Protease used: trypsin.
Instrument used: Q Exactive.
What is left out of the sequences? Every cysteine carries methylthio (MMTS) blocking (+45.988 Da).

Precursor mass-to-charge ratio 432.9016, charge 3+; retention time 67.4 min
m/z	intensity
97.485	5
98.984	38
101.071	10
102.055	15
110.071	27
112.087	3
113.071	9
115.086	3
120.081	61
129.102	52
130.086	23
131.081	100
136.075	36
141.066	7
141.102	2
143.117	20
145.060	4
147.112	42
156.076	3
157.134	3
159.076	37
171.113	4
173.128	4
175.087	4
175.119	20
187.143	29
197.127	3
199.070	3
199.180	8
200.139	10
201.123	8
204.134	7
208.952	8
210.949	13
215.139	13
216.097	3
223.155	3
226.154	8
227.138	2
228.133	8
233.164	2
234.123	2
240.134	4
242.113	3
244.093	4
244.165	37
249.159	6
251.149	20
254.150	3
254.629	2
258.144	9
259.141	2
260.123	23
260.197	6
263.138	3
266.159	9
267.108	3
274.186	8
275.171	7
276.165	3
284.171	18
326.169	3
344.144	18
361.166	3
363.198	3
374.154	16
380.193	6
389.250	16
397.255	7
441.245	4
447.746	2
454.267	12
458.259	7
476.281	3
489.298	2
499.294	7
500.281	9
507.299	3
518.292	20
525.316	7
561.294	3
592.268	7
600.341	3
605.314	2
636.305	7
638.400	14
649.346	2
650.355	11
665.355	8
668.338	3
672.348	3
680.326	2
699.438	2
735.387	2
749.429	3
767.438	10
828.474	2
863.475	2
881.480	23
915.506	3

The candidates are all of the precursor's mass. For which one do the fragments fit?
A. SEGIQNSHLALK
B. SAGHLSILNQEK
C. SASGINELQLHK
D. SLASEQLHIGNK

C fits best. Matching the b and y ions to the spectrum gives 2 for A, 3 for B, 9 for C and 3 for D.

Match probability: 99%
Fragment ions: 101.071 imm Q, 102.055 imm E, 110.071 imm H, 129.102 y1-H2O+, 130.086 y1-NH3+, 131.081 a2+, 141.066 b2-H2O+, 147.112 y1+, 159.076 b2+, 216.097 internal-ASG, 240.134 internal-SGI-H2O, 258.144 internal-SGI, 266.159 y2-H2O+, 284.171 y2+, 397.255 y3+, 441.245 y7++, 507.299 y4-H2O+, 525.316 y4+, 561.294 y10-NH3++, 638.400 y5+, 749.429 y6-H2O+, 767.438 y6+, 863.475 y7-H2O+, 881.480 y7+